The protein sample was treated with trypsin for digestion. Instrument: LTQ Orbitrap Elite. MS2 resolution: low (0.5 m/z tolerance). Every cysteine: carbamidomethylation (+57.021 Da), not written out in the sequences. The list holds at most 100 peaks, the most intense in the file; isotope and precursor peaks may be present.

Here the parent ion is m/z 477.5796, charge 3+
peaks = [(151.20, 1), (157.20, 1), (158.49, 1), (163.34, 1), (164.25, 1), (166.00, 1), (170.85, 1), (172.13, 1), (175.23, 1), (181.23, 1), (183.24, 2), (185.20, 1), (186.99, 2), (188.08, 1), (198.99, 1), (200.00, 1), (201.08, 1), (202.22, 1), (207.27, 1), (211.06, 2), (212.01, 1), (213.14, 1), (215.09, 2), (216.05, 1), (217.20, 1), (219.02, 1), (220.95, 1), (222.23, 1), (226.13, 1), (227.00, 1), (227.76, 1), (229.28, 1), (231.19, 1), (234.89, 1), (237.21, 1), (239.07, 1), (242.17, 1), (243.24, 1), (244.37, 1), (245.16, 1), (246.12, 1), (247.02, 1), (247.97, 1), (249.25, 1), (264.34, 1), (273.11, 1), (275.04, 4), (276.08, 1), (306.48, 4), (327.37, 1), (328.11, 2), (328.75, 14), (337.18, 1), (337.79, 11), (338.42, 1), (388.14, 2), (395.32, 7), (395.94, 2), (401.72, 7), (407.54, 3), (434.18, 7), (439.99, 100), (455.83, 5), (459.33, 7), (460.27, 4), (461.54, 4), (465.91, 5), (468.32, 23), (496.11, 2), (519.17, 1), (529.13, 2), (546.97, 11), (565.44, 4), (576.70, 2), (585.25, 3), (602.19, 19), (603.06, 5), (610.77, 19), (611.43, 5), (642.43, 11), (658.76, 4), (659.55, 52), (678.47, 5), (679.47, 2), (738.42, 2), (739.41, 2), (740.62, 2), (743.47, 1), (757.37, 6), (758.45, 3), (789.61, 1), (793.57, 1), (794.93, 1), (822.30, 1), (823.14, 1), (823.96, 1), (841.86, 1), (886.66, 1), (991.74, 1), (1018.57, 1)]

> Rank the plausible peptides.
LPQTSDDEK[Label:2H(4)]K[Label:2H(4)]DF
Match confidence: 99%
Lower-ranked matches: n/a

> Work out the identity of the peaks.
328.75 (y5-H2O 2+) | 337.79 (y5 2+) | 439.99 (y11 3+ or b4) | 546.97 (y9 2+) | 602.19 (y10-H2O 2+ or y10-NH3 2+) | 610.77 (y10 2+) | 642.43 (b6) | 659.55 (y11 2+) | 739.41 (b7-H2O) | 757.37 (b7) | 758.45 (b7 isotope)

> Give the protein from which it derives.
SRA stem-loop-interacting RNA-binding protein, mitochondrial (SLIRP, Q9GZT3), residues 98 to 109.

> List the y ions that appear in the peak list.
y5, y9, y10 and y11.

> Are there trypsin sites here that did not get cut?
Zero missed sites.

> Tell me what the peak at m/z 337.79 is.
The identity of the m/z 337.79 peak is y5 2+: the last 5 residues (EKKDF), charge 2+.